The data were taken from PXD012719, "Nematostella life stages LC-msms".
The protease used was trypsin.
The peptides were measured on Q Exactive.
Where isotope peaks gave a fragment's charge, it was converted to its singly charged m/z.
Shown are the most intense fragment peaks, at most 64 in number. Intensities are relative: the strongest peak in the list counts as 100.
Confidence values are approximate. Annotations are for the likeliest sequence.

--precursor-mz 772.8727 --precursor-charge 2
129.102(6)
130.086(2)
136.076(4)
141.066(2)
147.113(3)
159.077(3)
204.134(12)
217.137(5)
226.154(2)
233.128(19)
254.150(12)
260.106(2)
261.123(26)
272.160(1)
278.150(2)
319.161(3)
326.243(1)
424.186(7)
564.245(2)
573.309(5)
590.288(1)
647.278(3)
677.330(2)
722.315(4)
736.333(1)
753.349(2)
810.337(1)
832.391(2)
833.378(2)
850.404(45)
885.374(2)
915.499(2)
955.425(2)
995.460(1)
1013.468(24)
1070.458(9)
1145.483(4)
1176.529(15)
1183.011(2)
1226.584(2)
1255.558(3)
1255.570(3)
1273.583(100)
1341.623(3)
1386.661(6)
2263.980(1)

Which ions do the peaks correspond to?
y1-H2O	129.102
y1-NH3	130.086
imm(Y)	136.076
b2-H2O	141.066
y1	147.113
b2	159.077
y2	204.134
PY-CO internal	233.128
b3-H2O	254.150
PY internal	261.123
b3	272.160
y3	319.161
PYY internal	424.186
y5	590.288
PYRDD internal	647.278
b6-H2O	677.330
y6	753.349
y7-H2O	832.391
y7-NH3	833.378
y7	850.404
y8-H2O	995.460
y8	1013.468
y9	1176.529
b10	1226.584
y10-H2O	1255.570
y10	1273.583
y11	1386.661

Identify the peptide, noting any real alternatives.
GTLPYYPYRDDGK (99%)

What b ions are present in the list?
b2, b3 and b10.

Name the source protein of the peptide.
Lipoxygenase domain-containing protein (NEMVEDRAFT_v1g202723, A7RVF3), residues 100 to 112 (not unique: other genes encoding it, 1).